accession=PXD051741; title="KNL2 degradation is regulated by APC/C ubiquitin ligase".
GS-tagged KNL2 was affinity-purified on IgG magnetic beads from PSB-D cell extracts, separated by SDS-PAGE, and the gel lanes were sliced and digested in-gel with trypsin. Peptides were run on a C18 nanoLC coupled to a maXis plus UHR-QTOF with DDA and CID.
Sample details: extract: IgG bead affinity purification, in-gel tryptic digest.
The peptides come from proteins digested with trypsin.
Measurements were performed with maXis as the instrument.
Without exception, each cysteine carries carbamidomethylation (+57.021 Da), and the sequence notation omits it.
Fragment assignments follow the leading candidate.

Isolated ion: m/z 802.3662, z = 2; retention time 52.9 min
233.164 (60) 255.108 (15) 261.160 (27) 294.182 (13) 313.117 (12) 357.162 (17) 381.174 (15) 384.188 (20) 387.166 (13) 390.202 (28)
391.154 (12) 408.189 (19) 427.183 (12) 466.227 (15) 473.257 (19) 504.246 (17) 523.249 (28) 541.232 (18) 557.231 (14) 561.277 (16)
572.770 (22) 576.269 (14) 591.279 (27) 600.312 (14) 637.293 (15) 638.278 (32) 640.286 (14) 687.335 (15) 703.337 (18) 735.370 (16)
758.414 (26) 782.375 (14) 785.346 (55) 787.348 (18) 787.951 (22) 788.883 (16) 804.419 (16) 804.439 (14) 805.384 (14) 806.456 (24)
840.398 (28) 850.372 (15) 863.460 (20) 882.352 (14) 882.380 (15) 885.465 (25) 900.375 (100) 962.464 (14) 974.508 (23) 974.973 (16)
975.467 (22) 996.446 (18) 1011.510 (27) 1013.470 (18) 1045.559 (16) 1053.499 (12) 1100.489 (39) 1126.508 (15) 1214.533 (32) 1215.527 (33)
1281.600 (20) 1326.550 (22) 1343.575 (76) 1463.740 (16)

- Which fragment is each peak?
  294.18 y2+
466.23 y4+
523.25 y5+
638.28 y6+
785.35 y7+
900.38 y8+
1100.49 y10+
1214.53 y11+
1343.58 y12+
261.16 b2+
390.20 b3+
504.25 b4+
591.28 b5+
1326.55 y12-NH3+
687.34 b6-NH3+
233.16 a2+
1215.53 y11+ 13C

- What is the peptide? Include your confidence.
  FLENSLDFN(deam)GGDFK
How sure: very likely, 95%